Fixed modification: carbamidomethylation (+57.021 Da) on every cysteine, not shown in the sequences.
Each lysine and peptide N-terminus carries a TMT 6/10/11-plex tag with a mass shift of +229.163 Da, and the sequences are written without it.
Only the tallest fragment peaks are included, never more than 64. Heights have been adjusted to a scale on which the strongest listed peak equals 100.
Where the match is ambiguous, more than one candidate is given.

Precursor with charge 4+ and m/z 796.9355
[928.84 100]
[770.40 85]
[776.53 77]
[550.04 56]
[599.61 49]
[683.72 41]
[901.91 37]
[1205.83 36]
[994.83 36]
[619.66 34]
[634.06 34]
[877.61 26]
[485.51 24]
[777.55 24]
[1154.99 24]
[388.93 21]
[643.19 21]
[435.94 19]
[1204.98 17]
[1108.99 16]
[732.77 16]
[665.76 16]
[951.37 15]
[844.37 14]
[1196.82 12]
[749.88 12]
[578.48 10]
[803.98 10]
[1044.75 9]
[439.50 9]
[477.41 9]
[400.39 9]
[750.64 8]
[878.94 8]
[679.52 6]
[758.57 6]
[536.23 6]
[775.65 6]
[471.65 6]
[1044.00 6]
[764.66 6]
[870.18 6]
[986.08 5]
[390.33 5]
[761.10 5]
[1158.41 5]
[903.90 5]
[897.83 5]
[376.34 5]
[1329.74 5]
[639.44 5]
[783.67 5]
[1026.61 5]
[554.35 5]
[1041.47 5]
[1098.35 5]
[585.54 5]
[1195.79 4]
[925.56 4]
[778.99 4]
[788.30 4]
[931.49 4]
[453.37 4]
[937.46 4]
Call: NASHCAVEVSVDKPQNITPTTTK
ID confidence: 99%
Close rivals: none close
Modifications: only the fixed ones
Molecular formula: C128[13C]12H233N34[15N]3O44S
Error: -1.2 ppm
Cleavages seen: 17 of 22
From protein: DNA polymerase alpha catalytic subunit A (POL1, P13382)
Position in protein: 509-531
Species: Saccharomyces cerevisiae
Residues whose order the peaks leave open: N1-H4, P14-N16
Peak labels:
| m/z | ion |
|---|---|
| 928.84 | b13^2+ |
| 770.40 | b17^3+ |
| 776.53 | y5 |
| 550.04 | b8^2+ |
| 599.61 | b9^2+ |
| 901.91 | y12^2+ |
| 994.83 | y14^2+ |
| 619.66 | b13^3+ |
| 877.61 | y6 |
| 485.51 | b7^2+ |
| 777.55 | y5 M+1 |
| 1154.99 | b17^2+ |
| 388.93 | y5^2+ |
| 643.19 | b10^2+ |
| 435.94 | b6^2+ |
| 1204.98 | b18^2+ |
| 1108.99 | y16^2+ |
| 732.77 | b16^3+ |
| 665.76 | y10^2+ |
| 951.37 | y13^2+ or b7-H2O |
| 844.37 | y11^2+ |
| 749.88 | b12^2+ |
| 578.48 | y3 |
| 803.98 | b18^3+ |
| 439.50 | y6^2+ |
| 477.41 | y2 |
| 400.39 | b5^2+ |
| 679.52 | y4 |
| 758.57 | y5-H2O |
| 1158.41 | y17^2+ |
| 376.34 | y1 |
| 1329.74 | y10 |
| 639.44 | b4 |

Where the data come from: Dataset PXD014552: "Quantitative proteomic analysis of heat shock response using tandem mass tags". Source species: Saccharomyces cerevisiae. Recorded for this sample: run type: fraction series; method: TMT 2-plex, multinotch SPS-MS3, Orbitrap Fusion; fraction: super-fraction 4. The fragment scans are low resolution (about ±0.5 m/z).